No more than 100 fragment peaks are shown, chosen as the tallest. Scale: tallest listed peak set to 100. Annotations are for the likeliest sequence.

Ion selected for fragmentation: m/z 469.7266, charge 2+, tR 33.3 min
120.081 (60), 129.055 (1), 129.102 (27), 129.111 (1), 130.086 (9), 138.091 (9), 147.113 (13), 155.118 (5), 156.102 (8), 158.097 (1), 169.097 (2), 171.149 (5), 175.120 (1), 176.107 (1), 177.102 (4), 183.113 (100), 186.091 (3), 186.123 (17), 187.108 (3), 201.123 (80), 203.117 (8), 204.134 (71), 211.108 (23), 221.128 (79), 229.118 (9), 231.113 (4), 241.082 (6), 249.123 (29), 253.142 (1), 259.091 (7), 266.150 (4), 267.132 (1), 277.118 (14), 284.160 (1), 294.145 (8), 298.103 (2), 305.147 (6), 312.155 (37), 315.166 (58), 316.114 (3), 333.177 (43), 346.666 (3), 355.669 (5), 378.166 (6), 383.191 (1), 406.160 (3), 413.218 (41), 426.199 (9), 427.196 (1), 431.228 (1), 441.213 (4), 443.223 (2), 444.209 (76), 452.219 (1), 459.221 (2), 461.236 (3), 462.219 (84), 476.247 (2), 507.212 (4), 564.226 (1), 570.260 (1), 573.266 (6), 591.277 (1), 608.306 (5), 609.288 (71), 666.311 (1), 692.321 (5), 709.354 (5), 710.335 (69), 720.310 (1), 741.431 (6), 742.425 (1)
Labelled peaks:
462.219 y4
201.123 a2
221.128 internal-TF-CO
444.209 y4-H2O
204.134 y2
609.288 y5
710.335 y6
120.081 imm. F
315.166 y3-H2O
333.177 y3
312.155 b3-H2O
249.123 internal-TF
129.102 y1-H2O
211.108 b2-H2O
186.123 y2-H2O
277.118 internal-FQ(deam)
147.113 y1
130.086 y1-NH3
229.118 b2
259.091 internal-Q(deam)E
241.082 internal-Q(deam)E-H2O
378.166 internal-TFQ(deam)
305.147 y5++
355.669 y6++
692.321 y6-H2O
231.113 internal-TF-H2O
507.212 internal-TFQ(deam)E
187.108 y2-NH3
406.160 internal-FQ(deam)E
346.666 y6-H2O++
316.114 internal-Q(deam)EG
459.221 b4-H2O
298.103 internal-Q(deam)EG-H2O
591.277 y5-H2O
Match: EVTFQ(deam)EGK 99%
PTMs: deamidation on Q5
Molecular formula: C41H63N9O16
Theoretical neutral mass: 937.4393 Da
Mass error: -0.7 ppm
Share of listed intensity explained: 78%
Observed mass: 937.439 Da
Stretches of unproven order: E1-V2

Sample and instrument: The sample material stems from Homo sapiens. Cleavage enzyme: trypsin. Fragmentation | HCD.